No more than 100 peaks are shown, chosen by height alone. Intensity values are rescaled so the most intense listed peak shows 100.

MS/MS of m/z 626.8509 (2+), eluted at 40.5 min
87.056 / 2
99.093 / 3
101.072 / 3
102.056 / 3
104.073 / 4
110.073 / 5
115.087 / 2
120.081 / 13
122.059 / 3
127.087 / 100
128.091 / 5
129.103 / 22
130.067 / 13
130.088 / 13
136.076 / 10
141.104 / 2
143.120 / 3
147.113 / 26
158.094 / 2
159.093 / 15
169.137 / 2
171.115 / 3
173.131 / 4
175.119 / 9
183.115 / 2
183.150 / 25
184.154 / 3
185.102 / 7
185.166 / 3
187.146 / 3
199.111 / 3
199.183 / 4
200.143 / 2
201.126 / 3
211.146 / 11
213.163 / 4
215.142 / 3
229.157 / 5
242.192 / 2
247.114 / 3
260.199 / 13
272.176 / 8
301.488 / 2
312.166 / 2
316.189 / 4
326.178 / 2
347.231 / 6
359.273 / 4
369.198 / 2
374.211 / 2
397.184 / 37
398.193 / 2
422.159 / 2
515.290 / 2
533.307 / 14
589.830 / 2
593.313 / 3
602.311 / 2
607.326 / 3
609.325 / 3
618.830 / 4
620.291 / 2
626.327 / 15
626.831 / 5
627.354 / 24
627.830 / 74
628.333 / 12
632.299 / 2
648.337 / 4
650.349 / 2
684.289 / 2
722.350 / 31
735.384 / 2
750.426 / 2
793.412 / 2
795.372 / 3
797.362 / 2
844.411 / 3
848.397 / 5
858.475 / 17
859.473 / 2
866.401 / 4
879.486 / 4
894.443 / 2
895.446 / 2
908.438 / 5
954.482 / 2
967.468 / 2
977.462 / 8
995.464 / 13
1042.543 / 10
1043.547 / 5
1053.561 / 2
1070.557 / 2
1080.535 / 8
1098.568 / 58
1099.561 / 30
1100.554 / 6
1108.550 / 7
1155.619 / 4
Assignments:
y1 147.113
y2 260.199
y3 359.273
y6 750.426
y7 879.486
y8 1042.543
y9 1155.619
b2 211.146
b3 374.211
b5 632.299
b6 795.372
b7 894.443
y1-18 129.103
y1-17 130.088
a2 183.150
imm(E) 102.056
imm(Y) 136.076
a2 isotope 184.154
b7 isotope 895.446
y8 isotope 1043.547
Proposed sequence: PLYEEYVVLK - almost certain
Modifications: none
Formula: C61H93N11O17
Theoretical neutral mass: 1251.6751 Da
Precursor error: +9.7 ppm
Cleavages seen: 9 of 9
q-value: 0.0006
Source protein: Angiotensin-converting enzyme 2 (ACE2, Q9BYF1)
Neutral mass: 1251.687 Da

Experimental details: The sample originates from Homo sapiens. The sample: material: kidney biopsy, formalin-fixed paraffin-embedded; clinical group: focal segmental glomerulosclerosis (children). The proteins were cleaved with trypsin. The fragmentation method was HCD, and the measurements were made on Q Exactive HF.